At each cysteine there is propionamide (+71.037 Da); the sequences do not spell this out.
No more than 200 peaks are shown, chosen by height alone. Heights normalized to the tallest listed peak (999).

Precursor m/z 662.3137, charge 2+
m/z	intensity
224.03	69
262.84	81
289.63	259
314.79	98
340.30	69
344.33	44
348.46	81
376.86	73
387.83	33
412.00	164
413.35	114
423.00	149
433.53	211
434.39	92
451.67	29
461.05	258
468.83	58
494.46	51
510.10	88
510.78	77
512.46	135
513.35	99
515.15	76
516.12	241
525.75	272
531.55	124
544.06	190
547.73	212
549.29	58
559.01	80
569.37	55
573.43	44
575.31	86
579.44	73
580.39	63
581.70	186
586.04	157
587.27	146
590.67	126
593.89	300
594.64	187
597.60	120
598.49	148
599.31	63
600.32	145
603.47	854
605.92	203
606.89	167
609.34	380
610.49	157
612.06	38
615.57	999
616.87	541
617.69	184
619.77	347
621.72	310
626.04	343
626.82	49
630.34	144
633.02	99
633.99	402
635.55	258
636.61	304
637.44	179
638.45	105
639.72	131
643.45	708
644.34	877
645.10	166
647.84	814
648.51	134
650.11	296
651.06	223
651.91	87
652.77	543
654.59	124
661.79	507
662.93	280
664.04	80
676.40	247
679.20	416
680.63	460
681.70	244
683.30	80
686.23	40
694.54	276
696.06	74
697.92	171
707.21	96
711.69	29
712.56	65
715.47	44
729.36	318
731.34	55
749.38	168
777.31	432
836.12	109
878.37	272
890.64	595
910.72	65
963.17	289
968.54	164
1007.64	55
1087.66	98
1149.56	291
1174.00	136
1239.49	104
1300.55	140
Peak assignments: 575.31 (y5), 630.34 (b7-H2O), 676.40 (y6), 731.34 (b8-H2O), 749.38 (b8), 777.31 (y7), 878.37 (b9), 890.64 (y8), 1007.64 (b10), 1149.56 (b12)
Suggested sequence: SMAGSLTTEEAAR, 0.90
Elemental formula: C52H90N16O22S | Matched intensity: 11% | Backbone bonds with an ion: 7 of 12 | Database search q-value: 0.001 | Source protein: Translation initiation factor IF-2 (infB, A0ABQ0EC48) | Taxon: Desulfovibrio falkowii | Neutral mass: 1322.613 Da

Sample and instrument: This one is from Desulfovibrio falkowii. Experimental condition: strain: G11 (DSM 7057); material: cells; medium: heterotrophic (acetate/H2/CO2/sulphate); time: late exponential phase. Peptides were produced with trypsin as the protease. The spectra come from LTQ Orbitrap, and fragmentation was by CID. Fragment tolerance: 0.5 m/z.